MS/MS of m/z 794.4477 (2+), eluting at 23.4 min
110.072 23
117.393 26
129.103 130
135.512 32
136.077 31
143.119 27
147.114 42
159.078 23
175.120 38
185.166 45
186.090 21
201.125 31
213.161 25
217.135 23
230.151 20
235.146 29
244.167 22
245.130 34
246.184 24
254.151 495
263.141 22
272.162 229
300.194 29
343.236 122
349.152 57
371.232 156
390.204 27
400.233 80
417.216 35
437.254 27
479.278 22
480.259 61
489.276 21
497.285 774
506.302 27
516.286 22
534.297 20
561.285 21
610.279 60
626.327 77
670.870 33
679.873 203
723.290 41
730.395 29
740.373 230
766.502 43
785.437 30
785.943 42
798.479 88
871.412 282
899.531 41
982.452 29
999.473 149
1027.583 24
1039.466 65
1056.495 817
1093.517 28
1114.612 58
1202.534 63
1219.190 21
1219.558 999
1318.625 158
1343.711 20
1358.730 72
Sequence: KTPFSQTPAIEAAVK
Est. probability: 90%
Modified residues: none; Elemental formula: C72H118N18O22; Calculated mass: 1586.8668 Da; Precursor error: +8.8 ppm; Backbone bonds with an ion: 8 of 14; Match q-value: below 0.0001; Protein: Phosphoglucosamine mutase (glmM, A0A4P6HRG0); Measured neutral mass: 1586.881 Da; Residues whose order the peaks leave open: P3-F4, P8-A13
Fragment annotation: y13^2+ (679.873), y4-NH3 (371.232), y1-H2O (129.103), y8 (798.479), y13 (1358.730), y11 (1114.612), precursor-NH3^2+ (785.943), y1 (147.114), y9 (899.531), y13-H2O^2+ (670.870), precursor-H2O^2+ (785.437), y3-NH3 (300.194), y14^2+ (730.395), y10 (1027.583), y2 (246.184), b2 (230.151)
Probable co-eluting peptide: ASLVYGQMNEPPGAR (2+), giving b2 (159.078), y1 (175.120), b3 (272.162), y4 (400.233), y5 (497.285), b5 (534.297), y6 (626.327), y7 (740.373), y8 (871.412), y9 (999.473), y10 (1056.495), y11 (1219.558), y12 (1318.625)

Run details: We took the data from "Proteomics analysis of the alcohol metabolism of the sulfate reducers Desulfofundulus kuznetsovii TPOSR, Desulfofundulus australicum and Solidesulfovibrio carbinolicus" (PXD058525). Conditions of this sample: material: cells; genotype: wild type; treatment: electron donor: methanol; dose: 20 mM; medium: sulfate basal medium with cobalt and vitamin B12; time: mid-exponential phase. The sample was digested using trypsin. Fragmentation was carried out by HCD, with Orbitrap Exploris 480 as the instrument.